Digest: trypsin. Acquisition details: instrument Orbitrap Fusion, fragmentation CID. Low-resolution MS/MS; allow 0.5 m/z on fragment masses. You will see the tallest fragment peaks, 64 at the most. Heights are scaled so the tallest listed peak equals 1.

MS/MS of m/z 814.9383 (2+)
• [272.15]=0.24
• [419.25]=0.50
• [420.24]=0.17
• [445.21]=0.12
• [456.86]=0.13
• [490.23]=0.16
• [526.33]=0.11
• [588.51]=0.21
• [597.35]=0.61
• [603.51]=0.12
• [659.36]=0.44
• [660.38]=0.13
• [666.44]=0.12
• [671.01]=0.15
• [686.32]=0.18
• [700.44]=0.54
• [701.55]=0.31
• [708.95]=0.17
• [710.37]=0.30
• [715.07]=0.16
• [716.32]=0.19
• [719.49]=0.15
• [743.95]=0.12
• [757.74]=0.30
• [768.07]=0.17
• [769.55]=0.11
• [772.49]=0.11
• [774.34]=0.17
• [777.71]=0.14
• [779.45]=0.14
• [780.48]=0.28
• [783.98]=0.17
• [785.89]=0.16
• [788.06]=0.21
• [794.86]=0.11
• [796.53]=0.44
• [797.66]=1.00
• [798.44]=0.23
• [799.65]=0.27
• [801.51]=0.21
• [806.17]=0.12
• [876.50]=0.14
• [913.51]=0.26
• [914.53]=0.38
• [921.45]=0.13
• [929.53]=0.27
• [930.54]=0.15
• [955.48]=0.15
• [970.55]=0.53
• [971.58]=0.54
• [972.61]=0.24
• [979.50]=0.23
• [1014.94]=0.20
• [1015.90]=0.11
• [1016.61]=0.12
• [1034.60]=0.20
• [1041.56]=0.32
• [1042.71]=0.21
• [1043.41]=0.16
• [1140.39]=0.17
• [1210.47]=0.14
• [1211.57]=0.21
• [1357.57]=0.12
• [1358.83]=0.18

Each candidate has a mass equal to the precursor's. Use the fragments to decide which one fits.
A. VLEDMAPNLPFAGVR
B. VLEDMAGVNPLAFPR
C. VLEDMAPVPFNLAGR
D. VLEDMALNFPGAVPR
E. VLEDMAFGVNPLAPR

VLEDMAGVNPLAFPR, listed as B. Counting the matched b and y ions gives 6 for A, 16 for B, 7 for C, 9 for D and 9 for E.

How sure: 0.99
Peak labels: 700.44 is y6 | 970.55 is y9 | 419.25 is y3 | 659.36 is b6 | 1041.56 is y10 | 701.55 is y6 13C | 929.53 is b9 | 913.51 is y8 | 272.15 is y2 | 1042.71 is y10 13C | 716.32 is b7 | 420.24 is y3 13C | 708.95 is y13 2+ | 490.23 is y4 | 930.54 is b9 13C | 660.38 is b6 13C | 806.17 is p-H2O 2+ | 603.51 is y5 | 1357.57 is b13